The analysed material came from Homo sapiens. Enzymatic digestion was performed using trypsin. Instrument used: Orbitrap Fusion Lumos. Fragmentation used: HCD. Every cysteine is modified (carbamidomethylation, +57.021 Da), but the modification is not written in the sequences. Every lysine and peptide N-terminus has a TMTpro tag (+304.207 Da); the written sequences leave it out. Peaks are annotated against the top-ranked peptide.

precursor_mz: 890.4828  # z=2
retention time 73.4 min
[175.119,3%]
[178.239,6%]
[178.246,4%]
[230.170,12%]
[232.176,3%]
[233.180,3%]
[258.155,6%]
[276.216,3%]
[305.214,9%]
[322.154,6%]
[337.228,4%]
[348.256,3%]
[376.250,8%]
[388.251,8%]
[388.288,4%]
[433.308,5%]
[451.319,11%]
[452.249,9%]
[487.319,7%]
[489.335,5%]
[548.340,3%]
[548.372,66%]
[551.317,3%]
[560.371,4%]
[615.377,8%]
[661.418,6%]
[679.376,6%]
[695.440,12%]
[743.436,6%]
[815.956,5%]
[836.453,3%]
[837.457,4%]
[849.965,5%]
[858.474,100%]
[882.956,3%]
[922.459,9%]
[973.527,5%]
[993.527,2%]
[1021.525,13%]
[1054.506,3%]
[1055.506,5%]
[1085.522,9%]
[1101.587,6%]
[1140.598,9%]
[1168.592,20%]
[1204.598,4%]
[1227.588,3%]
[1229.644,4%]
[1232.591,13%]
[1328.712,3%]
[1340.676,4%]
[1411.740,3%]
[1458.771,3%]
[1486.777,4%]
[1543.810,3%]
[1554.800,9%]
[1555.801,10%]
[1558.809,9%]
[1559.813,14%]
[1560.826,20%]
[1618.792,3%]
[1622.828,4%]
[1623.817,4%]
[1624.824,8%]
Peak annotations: 305.214: intact tag | 433.308: y1-H2O | 451.319: y1 | 452.249: b1 | 487.319: b2-CH4SO | 548.372: y2 | 551.317: b2 | 615.377: b3-CH4SO | 679.376: b3 | 695.440: y3 | 743.436: b4-CH4SO | 922.459: b5 | 973.527: y5 | 1021.525: b6-CH4SO | 1085.522: b6 | 1101.587: y6 | 1168.592: b7-CH4SO | 1204.598: a7 | 1229.644: y7 | 1232.591: b7 | 1328.712: y8
Candidate: M[+15.9949]VQQDYFPK, probability 0.99
PTMs: oxidation on M1
Elemental formula: C69[13C]14H128N14[15N]4O22S
Calculated monoisotopic mass: 1778.9522 Da
Bond coverage: 8 of 8
Observed mass: 1778.951 Da
Order not shown by the fragments: none